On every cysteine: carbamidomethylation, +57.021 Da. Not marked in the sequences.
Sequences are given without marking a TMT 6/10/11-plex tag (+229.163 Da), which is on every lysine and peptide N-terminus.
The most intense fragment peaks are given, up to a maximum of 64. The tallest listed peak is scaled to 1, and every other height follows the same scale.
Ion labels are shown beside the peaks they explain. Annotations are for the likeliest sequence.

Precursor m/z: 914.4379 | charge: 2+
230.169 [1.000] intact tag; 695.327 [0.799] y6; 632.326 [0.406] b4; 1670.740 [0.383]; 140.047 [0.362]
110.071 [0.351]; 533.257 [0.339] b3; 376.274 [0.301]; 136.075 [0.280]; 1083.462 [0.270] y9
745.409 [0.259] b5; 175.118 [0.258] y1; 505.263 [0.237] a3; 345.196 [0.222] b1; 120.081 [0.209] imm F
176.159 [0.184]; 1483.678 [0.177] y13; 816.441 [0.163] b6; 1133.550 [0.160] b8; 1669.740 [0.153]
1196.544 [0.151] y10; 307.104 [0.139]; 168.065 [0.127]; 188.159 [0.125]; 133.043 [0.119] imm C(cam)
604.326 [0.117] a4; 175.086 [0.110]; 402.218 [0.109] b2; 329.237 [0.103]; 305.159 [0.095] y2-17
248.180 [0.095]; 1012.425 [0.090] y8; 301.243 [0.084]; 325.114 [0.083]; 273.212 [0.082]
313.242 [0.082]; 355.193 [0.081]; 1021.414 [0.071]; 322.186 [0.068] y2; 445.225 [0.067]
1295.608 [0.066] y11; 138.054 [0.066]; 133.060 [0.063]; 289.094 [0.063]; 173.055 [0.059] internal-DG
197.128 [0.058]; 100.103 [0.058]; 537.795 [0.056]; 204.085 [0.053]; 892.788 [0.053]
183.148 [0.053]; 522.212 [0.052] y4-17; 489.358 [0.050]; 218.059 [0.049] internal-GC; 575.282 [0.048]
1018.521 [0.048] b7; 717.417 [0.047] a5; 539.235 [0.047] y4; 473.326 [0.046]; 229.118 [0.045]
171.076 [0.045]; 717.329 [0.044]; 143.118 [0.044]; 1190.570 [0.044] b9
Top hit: DGMVIAW(ox)DGVGCFR (90%)
Mods: oxidation on W7 | Calculated monoisotopic mass: 1826.8647 Da | Explained intensity: 58% | Backbone bonds with an ion: 12 of 13 | From protein: Uncharacterized protein (NEMVEDRAFT_v1g214960, A7SNH9) | Measured neutral mass: 1826.861 Da | Order not shown by the fragments: G11-C12

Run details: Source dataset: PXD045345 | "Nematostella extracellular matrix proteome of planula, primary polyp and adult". The sample derives from Nematostella vectensis. The sample: material: decellularized mesoglea (extracellular matrix). Enzyme: trypsin. Acquired on Q Exactive.